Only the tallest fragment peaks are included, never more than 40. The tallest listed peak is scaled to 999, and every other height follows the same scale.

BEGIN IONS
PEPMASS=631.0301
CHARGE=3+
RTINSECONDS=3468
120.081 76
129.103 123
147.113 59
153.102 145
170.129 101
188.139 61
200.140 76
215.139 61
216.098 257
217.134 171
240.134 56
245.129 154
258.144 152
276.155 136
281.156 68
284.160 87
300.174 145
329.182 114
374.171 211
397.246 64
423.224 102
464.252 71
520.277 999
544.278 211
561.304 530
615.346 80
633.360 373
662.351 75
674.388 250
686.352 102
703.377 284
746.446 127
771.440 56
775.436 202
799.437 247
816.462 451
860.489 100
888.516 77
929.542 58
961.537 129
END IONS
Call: [+42.0106]-KFSLDALITNILPFEK 90%
Formula: C90H143N19O25 | Calculated monoisotopic mass: 1890.0503 Da | Intensity explained: 57% | Bond coverage: 8 of 15 | Protein match: Alcohol dehydrogenase 1C (ADH1C, P00326) | Species: Homo sapiens | Order not fixed by the main ion series: K1-I8
Assigned peaks:
147.113	y1
276.155	y2
423.224	y3
520.277	y4
633.360	y5
746.446	y6
860.489	y7
961.537	y8
129.103	y1-H2O
258.144	y2-H2O
615.346	y5-H2O
300.174	b2-H2O
686.352	b6-H2O
799.437	b7-H2O
215.139	internal IT
216.098	internal TN
217.134	internal PF-CO
245.129	internal PF
329.182	internal ITN
374.171	internal PFE
120.081	immonium F

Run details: Species sampled: Homo sapiens. For digestion, trypsin was used. Fragmentation | HCD.